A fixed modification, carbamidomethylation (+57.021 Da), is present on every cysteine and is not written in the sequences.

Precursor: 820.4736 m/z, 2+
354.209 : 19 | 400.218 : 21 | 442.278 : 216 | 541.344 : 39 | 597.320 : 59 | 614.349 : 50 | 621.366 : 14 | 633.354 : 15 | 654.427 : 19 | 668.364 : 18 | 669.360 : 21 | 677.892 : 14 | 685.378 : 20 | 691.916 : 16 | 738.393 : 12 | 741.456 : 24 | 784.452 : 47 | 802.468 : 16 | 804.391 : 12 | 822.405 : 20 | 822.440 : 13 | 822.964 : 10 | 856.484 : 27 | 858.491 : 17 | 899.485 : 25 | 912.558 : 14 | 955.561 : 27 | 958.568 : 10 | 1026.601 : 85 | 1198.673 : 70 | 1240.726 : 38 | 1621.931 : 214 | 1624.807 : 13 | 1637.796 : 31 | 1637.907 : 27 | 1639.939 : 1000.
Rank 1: QTGIK(hib)AVDSLVPIGR
Estimated probability: 65%
Other candidates: QTGLK(hib)AVDSLVPIGR, probability 25%
The I/L forms fit the peaks equally well.
Peaks accounted for (best match): 1639.939 precursor; 442.278 y4; 1026.601 y10; 1198.673 b11; 597.320 b5-NH3; 614.349 b5; 784.452 b7; 541.344 y5; 1240.726 y11; 856.484 y8; 955.561 y9; 899.485 b8; 741.456 y7; 400.218 b4; 685.378 b6; 654.427 y6; 668.364 b6-NH3

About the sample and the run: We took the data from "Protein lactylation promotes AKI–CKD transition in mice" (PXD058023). Derived from Mus musculus. The sample: material: kidney. Digestion enzyme: trypsin. Spectra were acquired on timsTOF Pro. Charge deconvolution was applied to those fragments whose charge was readable.